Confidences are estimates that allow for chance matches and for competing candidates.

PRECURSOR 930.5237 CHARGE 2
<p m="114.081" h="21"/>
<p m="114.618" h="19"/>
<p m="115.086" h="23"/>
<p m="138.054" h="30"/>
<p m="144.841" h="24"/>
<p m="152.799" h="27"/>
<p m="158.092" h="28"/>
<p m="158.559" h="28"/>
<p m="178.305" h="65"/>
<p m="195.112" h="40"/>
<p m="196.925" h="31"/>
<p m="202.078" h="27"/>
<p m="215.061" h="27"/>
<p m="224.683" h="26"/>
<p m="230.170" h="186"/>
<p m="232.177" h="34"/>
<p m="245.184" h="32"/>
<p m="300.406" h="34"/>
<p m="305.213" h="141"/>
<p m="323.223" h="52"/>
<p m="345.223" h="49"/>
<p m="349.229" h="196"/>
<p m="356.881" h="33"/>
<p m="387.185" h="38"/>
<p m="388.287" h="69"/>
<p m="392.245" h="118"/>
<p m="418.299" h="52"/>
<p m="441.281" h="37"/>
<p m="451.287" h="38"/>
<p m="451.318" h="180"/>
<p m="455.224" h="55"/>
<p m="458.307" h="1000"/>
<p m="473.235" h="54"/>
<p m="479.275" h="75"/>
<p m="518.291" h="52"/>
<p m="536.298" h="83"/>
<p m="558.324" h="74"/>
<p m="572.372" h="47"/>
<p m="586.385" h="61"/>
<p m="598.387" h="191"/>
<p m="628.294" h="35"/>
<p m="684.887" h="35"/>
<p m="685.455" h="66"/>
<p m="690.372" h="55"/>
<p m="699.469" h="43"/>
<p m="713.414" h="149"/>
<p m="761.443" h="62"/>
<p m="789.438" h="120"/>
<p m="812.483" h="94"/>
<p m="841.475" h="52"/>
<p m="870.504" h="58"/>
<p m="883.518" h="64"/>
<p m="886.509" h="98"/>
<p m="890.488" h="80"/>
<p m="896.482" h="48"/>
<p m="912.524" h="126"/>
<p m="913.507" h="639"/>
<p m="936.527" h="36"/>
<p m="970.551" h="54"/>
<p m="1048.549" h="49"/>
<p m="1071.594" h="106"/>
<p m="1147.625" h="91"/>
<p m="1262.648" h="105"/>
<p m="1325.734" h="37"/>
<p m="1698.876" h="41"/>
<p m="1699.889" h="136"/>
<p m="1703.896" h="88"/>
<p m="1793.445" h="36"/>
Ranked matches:
  (tmtpro)-SSGPGVTSAVDFK(tmtpro), 99%
Modifications: a TMTpro tag on the N-terminus and a TMTpro tag on K13
Calculated monoisotopic mass: 1859.0286 Da
Precursor mass error: +2.3 ppm
Protein: Rho GTPase-activating protein SYDE1 (Syde1, Q9DBZ9)
Protein positions: 575-587
Taxon: Mus musculus
Precursor neutral mass: 1859.033 Da
Stretches of unproven order: P4-G5
Assignments:
whole tag 305.213
b(1) 392.245
a(2) 451.287
y(1) 451.318
b(2) 479.275
b(3)-H2O 518.291
b(3) 536.298
y(2) 598.387
b(5) 690.372
y(3) 713.414
a(6) 761.443
b(6) 789.438
y(4) 812.483
y(5) 883.518
b(7) 890.488
y(6) 970.551
b(9) 1048.549
y(7) 1071.594
b(10) 1147.625
b(11) 1262.648

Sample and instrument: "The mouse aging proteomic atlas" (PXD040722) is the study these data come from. The sample derives from Mus musculus. Sample conditions: strain: C57BL/6J; genotype: wild type; mixed in run: ages 6, 15, 24 and 30 months. The proteins underwent trypsin digestion. Run on Orbitrap Fusion Lumos.